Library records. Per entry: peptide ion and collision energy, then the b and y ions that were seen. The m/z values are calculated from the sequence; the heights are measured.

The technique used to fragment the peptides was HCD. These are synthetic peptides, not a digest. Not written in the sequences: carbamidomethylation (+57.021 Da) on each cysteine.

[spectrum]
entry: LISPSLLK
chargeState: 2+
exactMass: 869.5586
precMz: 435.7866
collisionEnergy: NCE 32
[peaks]
147.113  58 "y1"
227.175  341 "b2"
260.197  92 "y2"
279.186  15 "y5²⁺"
314.207  97 "b3"
322.703  7 "y6²⁺"
373.281  28 "y3"
379.245  39 "y7²⁺"
411.260  41 "b4"
460.313  64 "y4"
498.292  86 "b5"
557.366  218 "y5"
611.376  7 "b6"
644.398  1000 "y6"
757.482  174 "y7"

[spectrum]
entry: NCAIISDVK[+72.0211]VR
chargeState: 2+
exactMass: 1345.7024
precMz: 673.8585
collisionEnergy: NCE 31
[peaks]
175.119  1000 "y1"
274.187  73 "y2"
474.303  56 "y3"
573.372  167 "y4"
586.803  25 "b10²⁺"
688.399  90 "y5"
775.431  439 "y6"
888.515  681 "y7"
1001.599  324 "y8"
1072.636  295 "y9"
1073.530  13 "b9"
1172.598  5 "b10"
1232.667  16 "y10"

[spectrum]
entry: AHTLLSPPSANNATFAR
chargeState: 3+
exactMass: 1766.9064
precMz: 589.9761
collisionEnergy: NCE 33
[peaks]
175.119  424 "y1"
197.116  10 "y3²⁺"
209.103  842 "b2"
246.156  121 "y2"
310.151  551 "b3"
312.179  43 "b6²⁺"
360.706  145 "b7²⁺"
393.224  303 "y3"
423.235  345 "b4"
494.272  848 "y4"
524.762  292 "y10²⁺"
536.319  366 "b5"
565.309  634 "y5"
573.289  700 "y11²⁺"
623.351  1000 "b6"
673.347  45 "y13²⁺"
679.352  562 "y6"
720.404  69 "b7"
793.395  710 "y7"
817.457  93 "b8"
864.432  374 "y8"
904.489  66 "b9"
951.464  916 "y9"
975.526  61 "b10"
1048.517  874 "y10"
1089.569  31 "b11"
1145.570  38 "y11"
1232.602  17 "y12"

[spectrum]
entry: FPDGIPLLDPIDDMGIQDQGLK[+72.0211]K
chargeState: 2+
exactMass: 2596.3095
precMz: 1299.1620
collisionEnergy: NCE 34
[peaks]
147.113  261 "y1"
347.229  488 "y2"
360.155  193 "b3"
417.177  809 "b4"
517.334  380 "y4"
530.261  658 "b5"
645.393  327 "y5"
740.398  185 "b7"
760.420  295 "y6"
888.479  291 "y7"
1058.584  259 "y9"
1189.625  504 "y10"
1304.651  368 "y11"
1629.815  1000 "y14"

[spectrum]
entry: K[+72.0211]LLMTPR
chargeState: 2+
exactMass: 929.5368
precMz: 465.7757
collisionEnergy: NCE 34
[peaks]
175.119  581 "y1"
272.172  172 "y2"
314.207  93 "b2"
373.219  119 "y3"
427.292  90 "b3"
504.260  262 "y4"
617.344  1000 "y5"
659.380  49 "b5"
730.428  371 "y6"